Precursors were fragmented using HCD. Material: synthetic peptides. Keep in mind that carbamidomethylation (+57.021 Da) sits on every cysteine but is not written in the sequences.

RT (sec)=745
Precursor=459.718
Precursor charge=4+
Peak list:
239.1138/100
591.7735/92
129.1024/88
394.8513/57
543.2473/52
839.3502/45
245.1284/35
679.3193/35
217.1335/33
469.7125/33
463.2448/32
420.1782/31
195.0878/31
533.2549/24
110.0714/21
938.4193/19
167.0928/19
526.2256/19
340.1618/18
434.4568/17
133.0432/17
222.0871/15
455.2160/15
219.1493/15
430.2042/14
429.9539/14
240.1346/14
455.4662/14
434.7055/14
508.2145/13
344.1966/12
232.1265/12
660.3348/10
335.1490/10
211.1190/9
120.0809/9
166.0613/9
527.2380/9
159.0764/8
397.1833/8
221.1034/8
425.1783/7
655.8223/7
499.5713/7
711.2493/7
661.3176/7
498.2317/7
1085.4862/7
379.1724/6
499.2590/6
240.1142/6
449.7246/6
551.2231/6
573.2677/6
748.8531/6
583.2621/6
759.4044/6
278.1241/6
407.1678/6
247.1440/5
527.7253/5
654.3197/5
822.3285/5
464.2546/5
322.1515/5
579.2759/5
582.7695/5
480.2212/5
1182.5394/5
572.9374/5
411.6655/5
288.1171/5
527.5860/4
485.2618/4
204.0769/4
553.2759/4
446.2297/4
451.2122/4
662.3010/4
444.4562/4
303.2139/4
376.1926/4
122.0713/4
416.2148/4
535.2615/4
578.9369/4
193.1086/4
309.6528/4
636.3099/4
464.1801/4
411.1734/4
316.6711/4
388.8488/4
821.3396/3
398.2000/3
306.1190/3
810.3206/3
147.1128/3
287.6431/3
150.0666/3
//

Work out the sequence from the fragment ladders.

The precursor ion (m/z 459.718, charge 4+) has a neutral mass of 1834.843 Da.

The y series goes from the C-terminus, and its starting value is water plus a proton (19.018):
y1 147.1128: +128.0950 = K
y2 303.2139: +156.1011 = R
y3 463.2448: +160.0309 = C(+57.02)
y5 679.3193: +216.0745 = a gap that could be D + T, or E + S
y6 839.3502: +160.0309 = C(+57.02)
y7 938.4193: +99.0691 = V
y8 1085.4862: +147.0669 = F
y9 1182.5394: +97.0532 = P
Taking the last y ion from MH+ leaves 653.31 = a gap, left open

In the b series, reading runs from the N-terminus and begins at a proton (1.007):
b2 239.1138: +238.1065 = a gap that could be H + T
b3 340.1618: +101.0480 = T
b4 397.1833: +57.0215 = G
b5 526.2256: +129.0423 = E
b6 654.3197: +128.0941 = K

So far the sequence reads <238.1065>TGEKPFVC<216.0745>CRK, with masses in place of the unread parts.

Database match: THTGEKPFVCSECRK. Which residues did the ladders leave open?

238.1065: TH, 238.107 by calculation
216.0745: SE, 216.075 by calculation
Peptide mass: 1834.845 Da (calculated).

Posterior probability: 99%
Peak annotations:
Imm-H	110.0714
Imm-F	120.0809
y1-H2O	129.1024
Imm-C(cam)	133.0432
y1	147.1128
internal TG	159.0764
a2	211.1190
internal PF-CO	217.1335
internal FV-CO	219.1493
b2-H2O	221.1034
y3++	232.1265
b2	239.1138
internal PF	245.1284
internal FV	247.1440
y4-H2O++	287.6431
internal TGE	288.1171
y2	303.2139
b3-H2O	322.1515
b3	340.1618
internal PFV	344.1966
b7++	376.1926
b4-H2O	379.1724
y9+++	394.8513
b4	397.1833
y6-H2O++	411.1734
y6-NH3++	411.6655
internal TGEK	416.2148
y6++	420.1782
internal HTGE	425.1783
y14++++	434.4568
y14++++ iso1	434.7055
b8++	449.7246
precursor-H2O++++	455.2160
precursor-NH3++++	455.4662
y3	463.2448
y7++	469.7125
a5	498.2317
b9++	499.2590
y12+++	499.5713
b5-H2O	508.2145
b5	526.2256
y13+++	533.2549
y8++	543.2473
y14+++	578.9369
b10++	579.2759
y9-H2O++	582.7695
y9-NH3++	583.2621
y9++	591.7735
b6-H2O	636.3099
b6	654.3197
y10++	655.8223
y5	679.3193
y12++	748.8531
y6-H2O	821.3396
y6-NH3	822.3285
y6	839.3502
y7	938.4193
y8	1085.4862
y9	1182.5394